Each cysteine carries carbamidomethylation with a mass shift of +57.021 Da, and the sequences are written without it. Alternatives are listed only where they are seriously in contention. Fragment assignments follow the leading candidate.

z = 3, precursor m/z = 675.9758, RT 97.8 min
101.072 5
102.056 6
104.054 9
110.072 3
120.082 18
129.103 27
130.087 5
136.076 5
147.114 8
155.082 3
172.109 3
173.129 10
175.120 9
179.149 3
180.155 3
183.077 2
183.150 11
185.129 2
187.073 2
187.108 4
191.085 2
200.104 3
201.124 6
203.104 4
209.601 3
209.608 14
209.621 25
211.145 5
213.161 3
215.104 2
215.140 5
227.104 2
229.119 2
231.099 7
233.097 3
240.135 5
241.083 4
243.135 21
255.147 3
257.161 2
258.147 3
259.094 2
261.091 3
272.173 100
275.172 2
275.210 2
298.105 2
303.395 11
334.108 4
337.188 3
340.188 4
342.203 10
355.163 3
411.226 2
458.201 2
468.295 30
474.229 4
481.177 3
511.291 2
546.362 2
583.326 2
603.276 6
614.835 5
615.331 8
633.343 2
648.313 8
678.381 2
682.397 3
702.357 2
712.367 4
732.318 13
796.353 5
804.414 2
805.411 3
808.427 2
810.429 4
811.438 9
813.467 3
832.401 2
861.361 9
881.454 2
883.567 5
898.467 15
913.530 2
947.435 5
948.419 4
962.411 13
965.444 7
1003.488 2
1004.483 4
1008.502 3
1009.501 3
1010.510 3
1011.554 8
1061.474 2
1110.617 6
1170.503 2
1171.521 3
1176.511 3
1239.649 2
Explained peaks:
175.120 y1
272.173 y2
474.229 y4
603.276 y5
732.318 y6
861.361 y7
962.411 y8
1061.474 y9
1176.511 y10
257.161 b2
965.444 b8
255.147 y2-NH3
240.135 b2-NH3
355.163 b3-NH3
832.401 b7-H2O
947.435 b8-H2O
948.419 b8-NH3
101.072 a1
334.108 internal SMD
481.177 internal FSMD
102.056 imm(E)
104.054 imm(M)
120.082 imm(F)
Proposed sequence: QKDIFSMDVTEEESDPR
How sure: 99%
Alternatives: n/a
Modified residues: none
Formula: C84H132N22O34S
Calculated mass: 2024.8997 Da
Intensity explained: 36%
Precursor neutral mass: 2024.906 Da
Residues the ladder does not order: Q1-K2, D3-M7, S14-D15

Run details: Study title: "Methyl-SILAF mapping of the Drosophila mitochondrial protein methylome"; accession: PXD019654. Sample origin: Drosophila melanogaster. The digestion used trypsin. These are HCD spectra.